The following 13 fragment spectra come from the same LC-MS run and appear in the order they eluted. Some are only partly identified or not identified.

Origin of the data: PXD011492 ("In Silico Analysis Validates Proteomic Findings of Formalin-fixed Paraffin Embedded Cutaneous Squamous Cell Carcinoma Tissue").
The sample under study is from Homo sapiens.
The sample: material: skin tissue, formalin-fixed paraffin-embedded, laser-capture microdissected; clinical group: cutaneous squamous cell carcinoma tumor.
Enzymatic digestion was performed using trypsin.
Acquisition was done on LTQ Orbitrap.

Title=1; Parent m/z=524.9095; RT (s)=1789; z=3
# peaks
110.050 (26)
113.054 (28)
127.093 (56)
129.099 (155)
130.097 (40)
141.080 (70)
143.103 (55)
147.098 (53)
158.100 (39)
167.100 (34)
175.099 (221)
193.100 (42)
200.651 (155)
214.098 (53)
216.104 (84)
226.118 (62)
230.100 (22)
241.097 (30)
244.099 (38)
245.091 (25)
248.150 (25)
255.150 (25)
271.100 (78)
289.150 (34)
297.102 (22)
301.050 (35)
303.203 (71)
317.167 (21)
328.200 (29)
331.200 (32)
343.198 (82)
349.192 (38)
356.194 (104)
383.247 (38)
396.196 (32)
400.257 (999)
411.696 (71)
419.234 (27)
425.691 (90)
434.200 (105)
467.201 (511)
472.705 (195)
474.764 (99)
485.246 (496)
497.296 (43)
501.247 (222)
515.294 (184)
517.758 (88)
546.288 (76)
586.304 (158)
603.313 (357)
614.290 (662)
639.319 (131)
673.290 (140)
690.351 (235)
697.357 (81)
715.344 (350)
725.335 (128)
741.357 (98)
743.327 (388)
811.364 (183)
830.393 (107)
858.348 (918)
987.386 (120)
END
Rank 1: [Carbamidomethyl]-RAAEEEDEADPKR
Assignment confidence: 0.60
Competing matches: RAAE[Carbamidomethyl]EEDEADPKR 0.10
Neutral mass: 1571.707 Da
Fragment assignments, taking the likeliest candidate: 400.257 y(3), 858.348 b(7), 614.290 b(5), 485.246 b(4), 743.327 b(6), 515.294 y(4), 725.335 b(6)-H2O, 987.386 b(8), 830.393 y(7), 697.357 y(6)-H2O, 383.247 y(3)-NH3

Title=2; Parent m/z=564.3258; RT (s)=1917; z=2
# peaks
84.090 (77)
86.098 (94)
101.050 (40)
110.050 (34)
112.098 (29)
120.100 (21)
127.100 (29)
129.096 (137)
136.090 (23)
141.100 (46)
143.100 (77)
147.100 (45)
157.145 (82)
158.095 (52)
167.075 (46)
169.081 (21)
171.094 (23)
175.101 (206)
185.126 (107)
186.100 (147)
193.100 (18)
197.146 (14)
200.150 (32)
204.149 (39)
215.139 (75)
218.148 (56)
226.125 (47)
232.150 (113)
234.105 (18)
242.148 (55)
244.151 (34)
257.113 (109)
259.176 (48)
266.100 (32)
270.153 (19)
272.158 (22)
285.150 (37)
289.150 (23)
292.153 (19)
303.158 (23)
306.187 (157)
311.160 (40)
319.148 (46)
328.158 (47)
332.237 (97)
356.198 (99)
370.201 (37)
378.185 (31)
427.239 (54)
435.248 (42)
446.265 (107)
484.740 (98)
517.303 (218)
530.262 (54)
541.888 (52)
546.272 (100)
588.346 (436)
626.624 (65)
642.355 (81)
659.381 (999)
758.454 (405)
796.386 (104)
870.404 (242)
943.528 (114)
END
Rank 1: IAGQVAAANK[Carbamidomethyl]K
Assignment confidence: 0.70
Neutral mass: 1126.637 Da
Fragment assignments: 659.381 y(6), 588.346 y(5), 758.454 y(7), 517.303 y(4), 943.528 y(9), 446.265 y(3), 185.126 b(2), 86.098 imm. L/I, 642.355 y(6)-NH3, 242.148 b(3), 328.158 int. AAAN, 435.248 y(8)-NH3(2+), 370.201 b(4)

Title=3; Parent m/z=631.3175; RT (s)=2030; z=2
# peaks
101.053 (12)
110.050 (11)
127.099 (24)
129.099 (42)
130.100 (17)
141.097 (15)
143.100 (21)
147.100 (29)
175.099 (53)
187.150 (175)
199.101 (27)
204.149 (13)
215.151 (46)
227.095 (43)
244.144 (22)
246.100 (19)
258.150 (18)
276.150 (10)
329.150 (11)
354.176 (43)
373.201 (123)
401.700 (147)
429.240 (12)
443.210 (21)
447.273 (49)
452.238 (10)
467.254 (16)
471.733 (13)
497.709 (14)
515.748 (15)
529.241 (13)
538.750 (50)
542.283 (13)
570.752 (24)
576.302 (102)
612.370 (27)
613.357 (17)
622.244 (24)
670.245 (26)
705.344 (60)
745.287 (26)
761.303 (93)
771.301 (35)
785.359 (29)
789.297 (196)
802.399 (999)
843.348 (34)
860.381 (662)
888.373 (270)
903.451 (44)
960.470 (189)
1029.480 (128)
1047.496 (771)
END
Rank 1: TLSGTPEESK[Carbamidomethyl]R
Assignment confidence: 0.65
Competing matches: TLSGTPEE[Carbamidomethyl]SKR 0.05
Neutral mass: 1260.620 Da
Fragment assignments, taking the likeliest candidate: 802.399 y(6), 1047.496 y(9), 960.470 y(8), 401.700 y(6)(2+), 1029.480 y(9)-H2O, 576.302 y(4), 705.344 y(5), 447.273 y(3), 903.451 y(7), 785.359 y(6)-NH3, 515.748 y(9)-NH3(2+), 471.733 y(8)-H2O(2+), 452.238 y(7)(2+)

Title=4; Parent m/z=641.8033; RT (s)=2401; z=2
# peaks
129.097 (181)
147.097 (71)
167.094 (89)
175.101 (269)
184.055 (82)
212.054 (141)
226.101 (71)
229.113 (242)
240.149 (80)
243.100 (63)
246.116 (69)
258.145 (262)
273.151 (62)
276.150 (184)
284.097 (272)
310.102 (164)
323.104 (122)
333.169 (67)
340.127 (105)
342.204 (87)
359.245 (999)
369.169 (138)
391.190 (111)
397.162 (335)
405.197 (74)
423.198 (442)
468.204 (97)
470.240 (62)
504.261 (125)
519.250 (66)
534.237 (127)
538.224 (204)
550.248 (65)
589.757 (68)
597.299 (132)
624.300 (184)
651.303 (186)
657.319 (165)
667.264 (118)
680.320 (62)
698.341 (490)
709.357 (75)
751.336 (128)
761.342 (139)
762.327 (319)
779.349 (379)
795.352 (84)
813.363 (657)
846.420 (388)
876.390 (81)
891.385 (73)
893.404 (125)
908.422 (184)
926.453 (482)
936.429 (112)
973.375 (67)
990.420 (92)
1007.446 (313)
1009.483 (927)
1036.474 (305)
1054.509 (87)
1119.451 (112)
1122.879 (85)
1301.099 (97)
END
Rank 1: NNQIDH[Carbamidomethyl]IDEK
Assignment confidence: 0.40
Neutral mass: 1281.592 Da
Fragment assignments: 813.363 y(6), 698.341 y(5), 926.453 y(7), 423.198 int. IDH[Carbamidomethyl], 779.349 b(6), 762.327 b(6)-NH3, 1007.446 b(8), 258.145 y(2)-H2O, 538.224 int. DH[Carbamidomethyl]ID, 908.422 y(7)-H2O, 276.150 y(2), 761.342 b(6)-H2O, 504.261 y(4), 1119.451 b(9)-NH3, 391.190 y(3), 340.127 b(3)-NH3, 990.420 b(8)-NH3, 1054.509 y(8), 795.352 y(6)-H2O, 519.250 y(8)-NH3(2+), 470.240 b(4), 680.320 y(5)-H2O

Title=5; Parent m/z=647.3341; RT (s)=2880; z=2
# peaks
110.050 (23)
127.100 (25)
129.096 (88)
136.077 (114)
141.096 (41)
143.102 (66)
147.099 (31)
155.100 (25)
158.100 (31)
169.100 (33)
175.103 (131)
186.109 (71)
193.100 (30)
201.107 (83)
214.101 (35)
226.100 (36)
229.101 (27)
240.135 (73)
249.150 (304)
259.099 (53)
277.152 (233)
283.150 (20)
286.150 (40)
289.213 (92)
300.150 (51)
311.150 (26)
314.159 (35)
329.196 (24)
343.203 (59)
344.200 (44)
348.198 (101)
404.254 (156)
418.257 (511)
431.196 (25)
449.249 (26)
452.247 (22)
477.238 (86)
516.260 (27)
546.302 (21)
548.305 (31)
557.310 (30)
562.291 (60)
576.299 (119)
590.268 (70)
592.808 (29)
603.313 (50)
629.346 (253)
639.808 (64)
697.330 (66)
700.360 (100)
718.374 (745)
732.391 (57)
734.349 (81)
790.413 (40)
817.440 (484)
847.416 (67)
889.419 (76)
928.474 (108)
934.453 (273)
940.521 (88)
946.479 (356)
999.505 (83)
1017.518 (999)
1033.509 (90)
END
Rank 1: unidentified
Neutral mass: 1292.654 Da

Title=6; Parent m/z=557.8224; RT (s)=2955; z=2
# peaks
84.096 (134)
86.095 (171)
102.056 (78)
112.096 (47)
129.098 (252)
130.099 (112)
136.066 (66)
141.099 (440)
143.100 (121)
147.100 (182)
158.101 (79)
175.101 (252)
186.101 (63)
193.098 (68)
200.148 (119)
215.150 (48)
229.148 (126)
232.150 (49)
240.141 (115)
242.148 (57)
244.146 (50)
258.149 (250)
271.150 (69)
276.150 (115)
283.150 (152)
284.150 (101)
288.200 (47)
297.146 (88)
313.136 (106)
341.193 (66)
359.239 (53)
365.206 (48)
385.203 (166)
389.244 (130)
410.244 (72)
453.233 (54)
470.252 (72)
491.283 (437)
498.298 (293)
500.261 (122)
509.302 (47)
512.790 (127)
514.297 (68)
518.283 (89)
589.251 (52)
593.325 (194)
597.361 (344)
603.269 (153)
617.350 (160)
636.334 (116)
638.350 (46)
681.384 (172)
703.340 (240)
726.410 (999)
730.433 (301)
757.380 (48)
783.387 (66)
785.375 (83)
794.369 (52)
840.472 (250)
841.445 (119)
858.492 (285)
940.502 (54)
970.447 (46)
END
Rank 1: no peptide assigned
Neutral mass: 1113.630 Da

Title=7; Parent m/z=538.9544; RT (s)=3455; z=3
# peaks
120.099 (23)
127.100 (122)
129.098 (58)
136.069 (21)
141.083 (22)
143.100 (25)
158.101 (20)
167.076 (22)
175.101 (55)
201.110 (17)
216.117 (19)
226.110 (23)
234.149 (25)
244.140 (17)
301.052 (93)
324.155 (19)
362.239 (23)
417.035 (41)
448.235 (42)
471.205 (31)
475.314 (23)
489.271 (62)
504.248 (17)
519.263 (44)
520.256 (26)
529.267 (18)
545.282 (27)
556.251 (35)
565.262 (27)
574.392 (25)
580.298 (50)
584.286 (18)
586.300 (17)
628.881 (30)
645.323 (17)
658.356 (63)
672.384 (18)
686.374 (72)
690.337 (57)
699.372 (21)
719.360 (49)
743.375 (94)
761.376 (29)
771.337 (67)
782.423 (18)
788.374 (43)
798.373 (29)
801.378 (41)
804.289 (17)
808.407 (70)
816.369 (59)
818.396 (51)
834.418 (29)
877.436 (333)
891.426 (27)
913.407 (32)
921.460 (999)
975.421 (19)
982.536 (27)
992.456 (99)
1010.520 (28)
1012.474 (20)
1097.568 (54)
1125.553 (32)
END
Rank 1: [Carbamidomethyl]-ADDGRPFPQVIKSK
Assignment confidence: 0.35
Neutral mass: 1613.841 Da
Fragment assignments: 816.369 b(7), 788.374 a(7), 913.407 b(8), 628.881 y(11)(2+), 574.392 y(5), 234.149 y(2), 362.239 y(3)

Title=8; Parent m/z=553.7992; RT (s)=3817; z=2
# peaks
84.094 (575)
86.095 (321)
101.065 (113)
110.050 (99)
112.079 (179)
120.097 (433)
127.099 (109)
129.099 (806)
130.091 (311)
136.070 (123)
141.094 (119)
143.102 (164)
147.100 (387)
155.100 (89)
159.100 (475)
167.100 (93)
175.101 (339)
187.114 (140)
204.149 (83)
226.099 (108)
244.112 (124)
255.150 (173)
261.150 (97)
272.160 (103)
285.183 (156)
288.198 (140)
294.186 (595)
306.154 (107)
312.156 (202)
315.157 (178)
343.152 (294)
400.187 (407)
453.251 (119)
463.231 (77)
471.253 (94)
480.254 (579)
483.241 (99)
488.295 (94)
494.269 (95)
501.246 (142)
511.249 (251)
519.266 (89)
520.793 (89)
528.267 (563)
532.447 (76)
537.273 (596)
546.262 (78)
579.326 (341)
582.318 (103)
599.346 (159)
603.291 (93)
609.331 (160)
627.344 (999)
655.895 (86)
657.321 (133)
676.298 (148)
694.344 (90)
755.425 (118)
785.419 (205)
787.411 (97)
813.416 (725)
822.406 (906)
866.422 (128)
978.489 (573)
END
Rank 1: KK[Formyl]GADVWFK
Assignment confidence: 0.90
Matched intensity: 40%
Protein: Protein S100-A8 (S100A8, P05109)
Neutral mass: 1105.584 Da
Order not fixed by the main ion series: G3-A4, F8-K9
Fragment assignments: 627.344 b(6), 822.406 y(7), 813.416 b(7), 294.186 y(2), 480.254 y(3), 978.489 y(8), 528.267 b(5), 579.326 y(4), 511.249 b(5)-NH3, 785.419 a(7), 609.331 b(6)-H2O, 599.346 a(6), 694.344 y(5), 463.231 y(3)-NH3

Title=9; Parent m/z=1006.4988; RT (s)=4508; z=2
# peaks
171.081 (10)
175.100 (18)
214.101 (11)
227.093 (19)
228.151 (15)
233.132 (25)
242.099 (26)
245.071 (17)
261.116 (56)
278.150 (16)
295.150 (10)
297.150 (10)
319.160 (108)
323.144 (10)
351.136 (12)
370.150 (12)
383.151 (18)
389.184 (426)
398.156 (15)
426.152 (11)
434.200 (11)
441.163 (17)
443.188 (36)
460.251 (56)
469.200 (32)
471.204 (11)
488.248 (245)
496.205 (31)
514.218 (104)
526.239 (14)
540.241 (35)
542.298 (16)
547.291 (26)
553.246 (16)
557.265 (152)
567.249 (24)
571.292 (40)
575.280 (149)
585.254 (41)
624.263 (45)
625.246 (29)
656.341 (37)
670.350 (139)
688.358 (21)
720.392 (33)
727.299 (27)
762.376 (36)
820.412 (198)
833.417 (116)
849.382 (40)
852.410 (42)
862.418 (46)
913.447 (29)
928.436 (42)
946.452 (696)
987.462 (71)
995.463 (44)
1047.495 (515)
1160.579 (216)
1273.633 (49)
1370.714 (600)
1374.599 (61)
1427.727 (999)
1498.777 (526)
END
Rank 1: [Carbamidomethyl]-SPSGGAAGPLLTPSQSLDGSR
Assignment confidence: 0.60
Neutral mass: 2010.983 Da
Fragment assignments: 1427.727 y(14), 946.452 y(9), 1370.714 y(13), 1498.777 y(15), 1047.495 y(10), 1160.579 y(11), 557.265 a(7), 833.417 y(18)-H2O(2+), 514.218 b(6), 624.263 b(8)-H2O, 928.436 y(9)-H2O, 852.410 b(10), 585.254 b(7), 849.382 y(8), 443.188 b(5), 762.376 y(7), 496.205 b(6)-H2O, 547.291 y(5), 567.249 b(7)-H2O, 434.200 y(4)

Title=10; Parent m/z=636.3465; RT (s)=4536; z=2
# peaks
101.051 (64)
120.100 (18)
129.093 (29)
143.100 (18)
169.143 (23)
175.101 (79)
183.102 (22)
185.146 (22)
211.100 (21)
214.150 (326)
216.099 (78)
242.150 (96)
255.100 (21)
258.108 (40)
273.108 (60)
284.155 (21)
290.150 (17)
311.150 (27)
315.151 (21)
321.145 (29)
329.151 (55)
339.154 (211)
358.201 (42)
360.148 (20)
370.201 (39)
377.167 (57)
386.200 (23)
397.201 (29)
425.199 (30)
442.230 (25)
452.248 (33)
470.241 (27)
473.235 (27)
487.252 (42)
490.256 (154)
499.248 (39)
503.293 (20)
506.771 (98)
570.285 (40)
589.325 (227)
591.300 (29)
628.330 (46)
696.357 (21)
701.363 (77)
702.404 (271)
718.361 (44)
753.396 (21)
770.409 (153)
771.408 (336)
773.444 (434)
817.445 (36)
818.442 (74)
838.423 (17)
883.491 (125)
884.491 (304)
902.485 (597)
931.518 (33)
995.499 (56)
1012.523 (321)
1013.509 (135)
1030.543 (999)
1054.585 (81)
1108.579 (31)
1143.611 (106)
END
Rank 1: [Carbamidomethyl]-ALQEALVLSDR
Assignment confidence: 0.70
Neutral mass: 1270.678 Da
Fragment assignments: 1030.543 y(9), 902.485 y(8), 773.444 y(7), 214.150 a(2), 1012.523 y(9)-H2O, 884.491 y(8)-H2O, 702.404 y(6), 589.325 y(5), 490.256 y(4), 1013.509 y(9)-NH3, 1143.611 y(10), 506.771 y(9)-H2O(2+), 242.150 b(2), 377.167 y(3), 570.285 b(5), 258.108 int. QE, 370.201 b(3), 499.248 b(4), 473.235 y(4)-NH3, 360.148 y(3)-NH3, 290.150 y(2)

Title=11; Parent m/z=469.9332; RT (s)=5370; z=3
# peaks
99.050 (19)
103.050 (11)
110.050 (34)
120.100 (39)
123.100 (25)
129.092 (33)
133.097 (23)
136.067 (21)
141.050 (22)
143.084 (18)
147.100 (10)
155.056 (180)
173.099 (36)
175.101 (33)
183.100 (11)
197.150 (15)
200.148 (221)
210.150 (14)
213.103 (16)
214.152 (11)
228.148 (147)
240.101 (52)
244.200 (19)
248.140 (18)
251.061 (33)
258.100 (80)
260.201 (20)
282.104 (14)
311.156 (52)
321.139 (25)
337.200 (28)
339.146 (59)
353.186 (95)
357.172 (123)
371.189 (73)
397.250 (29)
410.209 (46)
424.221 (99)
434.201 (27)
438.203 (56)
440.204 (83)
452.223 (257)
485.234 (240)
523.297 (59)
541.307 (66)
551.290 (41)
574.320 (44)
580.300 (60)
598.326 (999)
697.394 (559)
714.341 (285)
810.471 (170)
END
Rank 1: [Carbamidomethyl]-GLEQLLVGGSHLK
Assignment confidence: 0.75
Neutral mass: 1406.778 Da
Fragment assignments: 598.326 b(5), 697.394 y(7), 485.234 b(4), 810.471 b(7), 357.172 b(3), 371.189 int. LEQ, 541.307 y(5), 580.300 b(5)-H2O, 523.297 y(5)-H2O, 397.250 y(3), 260.201 y(2)

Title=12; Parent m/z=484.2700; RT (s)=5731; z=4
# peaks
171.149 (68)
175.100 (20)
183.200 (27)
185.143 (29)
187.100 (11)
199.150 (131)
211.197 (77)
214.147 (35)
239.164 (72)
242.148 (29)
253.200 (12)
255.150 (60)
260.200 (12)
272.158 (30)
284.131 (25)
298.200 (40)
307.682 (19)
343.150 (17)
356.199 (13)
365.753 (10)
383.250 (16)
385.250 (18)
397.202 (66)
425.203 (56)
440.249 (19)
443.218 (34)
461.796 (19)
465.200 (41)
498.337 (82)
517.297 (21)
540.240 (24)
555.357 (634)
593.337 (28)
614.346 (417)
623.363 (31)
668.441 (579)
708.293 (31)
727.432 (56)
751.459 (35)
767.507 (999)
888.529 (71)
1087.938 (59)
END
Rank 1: [Carbamidomethyl]-ALNSIIDVYHKYSLIK
Assignment confidence: 0.40
Neutral mass: 1933.051 Da
Fragment assignments: 888.529 y(7), 751.459 y(6), 443.218 b(4), 242.148 b(2), 517.297 y(8)-H2O(2+), 356.199 b(3), 260.200 y(2)

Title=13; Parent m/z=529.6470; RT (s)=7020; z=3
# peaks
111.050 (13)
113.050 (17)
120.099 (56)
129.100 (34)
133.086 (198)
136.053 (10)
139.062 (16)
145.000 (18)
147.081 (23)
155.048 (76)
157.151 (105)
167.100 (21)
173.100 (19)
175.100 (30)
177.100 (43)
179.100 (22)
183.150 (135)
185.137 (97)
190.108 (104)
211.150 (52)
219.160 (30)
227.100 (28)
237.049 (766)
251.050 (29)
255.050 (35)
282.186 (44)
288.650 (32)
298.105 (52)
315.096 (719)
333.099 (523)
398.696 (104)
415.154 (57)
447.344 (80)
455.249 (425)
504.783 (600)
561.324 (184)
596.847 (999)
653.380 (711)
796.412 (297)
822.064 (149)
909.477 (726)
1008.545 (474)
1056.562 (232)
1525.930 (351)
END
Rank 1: ALPLALVLH[Carbamidomethyl]ELGAGR
Assignment confidence: 0.30
Competing matches: ALPLALVLHE[Carbamidomethyl]LGAGR 0.05
Neutral mass: 1585.919 Da
Fragment assignments, taking the likeliest candidate: 596.847 y(11)(2+), 909.477 y(8), 653.380 y(12)(2+), 504.783 y(9)(2+), 1008.545 y(9), 455.249 y(8)(2+), 796.412 y(7), 561.324 y(10)(2+), 282.186 b(3)